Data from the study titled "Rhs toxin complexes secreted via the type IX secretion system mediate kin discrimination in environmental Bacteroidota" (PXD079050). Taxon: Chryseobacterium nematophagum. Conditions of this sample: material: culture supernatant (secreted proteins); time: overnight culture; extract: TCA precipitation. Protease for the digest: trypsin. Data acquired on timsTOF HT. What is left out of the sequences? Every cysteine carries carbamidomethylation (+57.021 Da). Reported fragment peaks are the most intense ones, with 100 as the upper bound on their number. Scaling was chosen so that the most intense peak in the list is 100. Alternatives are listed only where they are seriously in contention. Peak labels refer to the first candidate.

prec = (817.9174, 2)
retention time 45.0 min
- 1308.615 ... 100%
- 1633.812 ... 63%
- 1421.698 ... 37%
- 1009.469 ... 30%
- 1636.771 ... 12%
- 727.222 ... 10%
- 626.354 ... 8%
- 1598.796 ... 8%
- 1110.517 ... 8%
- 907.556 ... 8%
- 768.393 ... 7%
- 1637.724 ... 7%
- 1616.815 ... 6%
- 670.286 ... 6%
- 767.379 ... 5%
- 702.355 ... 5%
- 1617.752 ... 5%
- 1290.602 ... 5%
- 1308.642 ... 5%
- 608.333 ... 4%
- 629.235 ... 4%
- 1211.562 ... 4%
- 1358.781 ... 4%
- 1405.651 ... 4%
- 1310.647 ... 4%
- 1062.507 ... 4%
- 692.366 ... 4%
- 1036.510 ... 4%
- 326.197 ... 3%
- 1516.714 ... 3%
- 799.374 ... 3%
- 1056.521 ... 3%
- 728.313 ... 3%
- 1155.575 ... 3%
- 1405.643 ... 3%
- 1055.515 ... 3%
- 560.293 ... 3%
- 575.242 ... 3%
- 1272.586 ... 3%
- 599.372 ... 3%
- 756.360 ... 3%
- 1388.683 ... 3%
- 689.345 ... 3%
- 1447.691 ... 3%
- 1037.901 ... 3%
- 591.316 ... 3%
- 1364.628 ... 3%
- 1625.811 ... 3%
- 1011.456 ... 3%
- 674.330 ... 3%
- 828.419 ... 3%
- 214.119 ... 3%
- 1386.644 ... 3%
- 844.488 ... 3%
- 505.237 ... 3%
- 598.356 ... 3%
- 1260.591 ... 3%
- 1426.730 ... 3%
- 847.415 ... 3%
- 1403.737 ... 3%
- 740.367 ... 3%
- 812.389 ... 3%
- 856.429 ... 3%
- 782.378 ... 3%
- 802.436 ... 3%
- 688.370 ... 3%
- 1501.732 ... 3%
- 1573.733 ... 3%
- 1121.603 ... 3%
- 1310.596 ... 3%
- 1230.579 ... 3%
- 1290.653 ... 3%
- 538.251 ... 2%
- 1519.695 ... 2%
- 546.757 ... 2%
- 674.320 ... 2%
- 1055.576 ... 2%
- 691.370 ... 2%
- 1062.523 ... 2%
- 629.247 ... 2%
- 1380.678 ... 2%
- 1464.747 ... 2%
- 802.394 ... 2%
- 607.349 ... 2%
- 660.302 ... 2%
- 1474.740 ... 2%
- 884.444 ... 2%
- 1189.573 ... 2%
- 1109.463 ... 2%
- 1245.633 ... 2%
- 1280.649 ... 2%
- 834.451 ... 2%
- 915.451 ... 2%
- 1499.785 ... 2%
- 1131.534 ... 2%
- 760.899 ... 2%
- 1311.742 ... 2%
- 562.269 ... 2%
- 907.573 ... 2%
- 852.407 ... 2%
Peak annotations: 670.29 y5; 1009.47 y8 +PEI; 505.24 y8++; 1110.52 y9 +T; 1211.56 y10 +T; 1308.62 y11 +P; 1421.70 y12 +L; 214.12 b2 +VN; 626.35 b6; 546.76 y9-H2O++; 1290.60 y11-H2O; 702.36 y12-H2O++; 598.36 a6
Interpretation: VNLPTTPEIFQ(+0.98)SCK
Certainty: long shot, 35%
Observed mass: 1633.820 Da